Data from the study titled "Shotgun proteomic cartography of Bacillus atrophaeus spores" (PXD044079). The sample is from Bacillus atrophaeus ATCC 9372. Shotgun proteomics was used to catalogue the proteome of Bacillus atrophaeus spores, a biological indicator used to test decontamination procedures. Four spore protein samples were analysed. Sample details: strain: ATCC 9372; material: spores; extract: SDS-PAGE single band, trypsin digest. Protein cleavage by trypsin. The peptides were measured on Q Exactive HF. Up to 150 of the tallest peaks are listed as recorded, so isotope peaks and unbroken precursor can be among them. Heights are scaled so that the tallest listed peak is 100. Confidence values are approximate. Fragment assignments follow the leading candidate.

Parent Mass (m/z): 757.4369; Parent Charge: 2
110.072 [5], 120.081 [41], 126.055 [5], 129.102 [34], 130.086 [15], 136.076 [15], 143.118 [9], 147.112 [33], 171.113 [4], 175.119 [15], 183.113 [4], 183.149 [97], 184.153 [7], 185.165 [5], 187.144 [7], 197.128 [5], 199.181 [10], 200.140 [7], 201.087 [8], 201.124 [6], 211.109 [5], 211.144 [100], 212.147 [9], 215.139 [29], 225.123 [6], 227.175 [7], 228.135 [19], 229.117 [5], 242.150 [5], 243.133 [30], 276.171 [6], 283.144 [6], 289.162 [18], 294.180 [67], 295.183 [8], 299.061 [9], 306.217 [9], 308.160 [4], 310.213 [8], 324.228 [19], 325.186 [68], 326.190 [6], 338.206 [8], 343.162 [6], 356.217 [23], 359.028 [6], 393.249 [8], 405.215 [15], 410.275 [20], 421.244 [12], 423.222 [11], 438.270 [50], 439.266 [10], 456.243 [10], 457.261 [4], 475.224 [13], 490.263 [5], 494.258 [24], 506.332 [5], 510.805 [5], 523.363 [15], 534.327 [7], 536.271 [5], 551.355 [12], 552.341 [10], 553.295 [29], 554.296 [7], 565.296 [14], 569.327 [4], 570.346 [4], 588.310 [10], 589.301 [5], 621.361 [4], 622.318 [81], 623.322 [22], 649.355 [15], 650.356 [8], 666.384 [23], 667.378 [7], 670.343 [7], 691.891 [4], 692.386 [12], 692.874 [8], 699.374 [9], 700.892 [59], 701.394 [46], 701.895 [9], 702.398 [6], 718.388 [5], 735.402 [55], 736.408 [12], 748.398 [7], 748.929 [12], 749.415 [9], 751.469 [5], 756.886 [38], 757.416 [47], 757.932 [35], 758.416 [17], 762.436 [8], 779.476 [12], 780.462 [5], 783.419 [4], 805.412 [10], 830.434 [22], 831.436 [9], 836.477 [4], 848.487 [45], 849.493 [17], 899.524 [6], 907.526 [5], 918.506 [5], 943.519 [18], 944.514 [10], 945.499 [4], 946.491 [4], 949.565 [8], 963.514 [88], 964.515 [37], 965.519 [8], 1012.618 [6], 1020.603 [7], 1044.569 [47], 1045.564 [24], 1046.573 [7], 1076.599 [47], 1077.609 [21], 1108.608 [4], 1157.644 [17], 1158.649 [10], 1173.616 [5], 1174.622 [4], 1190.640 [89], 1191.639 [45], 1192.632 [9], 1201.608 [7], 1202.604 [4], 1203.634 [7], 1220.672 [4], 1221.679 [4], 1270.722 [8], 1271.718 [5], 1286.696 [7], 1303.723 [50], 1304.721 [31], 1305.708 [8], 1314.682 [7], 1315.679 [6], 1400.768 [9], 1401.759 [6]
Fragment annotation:
ion	m/z
y1	147.112
y2	294.180
y3	423.222
y4	494.258
y5	565.296
y6	622.318
y7	735.402
y8	848.487
y9	963.514
y10	1076.599
y11	1190.640
y12	1303.723
y13	1400.768
y13(2+)	700.892
b2	211.144
b3	324.228
b4	438.270
b5	551.355
b6	666.384
b9	949.565
b10	1020.603
y1-H2O	129.102
y1-NH3	130.086
y2-H2O	276.171
y3-H2O	405.215
y9-H2O	945.499
y11-NH3	1173.616
y12-NH3	1286.696
y13-H2O(2+)	691.891
b3-H2O	306.217
b4-NH3	421.244
b5-NH3	534.327
b6-NH3	649.355
b7-NH3	762.436
a2	183.149
a4	410.275
a5	523.363
internal LG-CO	143.118
internal LG	171.113
internal LL-CO	199.181
internal LN-CO	200.140
internal AE	201.087
internal LD-CO	201.124
internal LL	227.175
internal LN	228.135
internal LD	229.117
internal LGA	242.150
internal PLN	325.186
internal NLD	343.162
internal LNLD	456.243
internal PLNLD	553.295
F immonium	120.081
a2 iso1	184.153
b2 iso1	212.147
y2 iso1	295.183
internal PLN iso1	326.190
internal PLNLD iso1	554.296
y6 iso1	623.322
b6-NH3 iso1	650.356
y13(2+) iso1	701.394
y13(2+) iso2	701.895
y13(2+) iso3	702.398
y7 iso1	736.408
y8 iso1	849.493
y9 iso1	964.515
y9 iso2	965.519
y10 iso1	1077.609
y11-NH3 iso1	1174.622
y11 iso1	1191.639
y11 iso2	1192.632
y12 iso1	1304.721
y13 iso1	1401.759
Proposed sequence: LPLNLDLLGAAEFK
Match confidence: firm, 99%
Not ruled out: nothing close
Theoretical neutral mass: 1512.8552 Da; Matched intensity: 68%; Bond coverage: 13 of 13; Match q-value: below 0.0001; Organism: Bacillus atrophaeus; Measured neutral mass: 1512.859 Da; Residues whose order the peaks leave open: none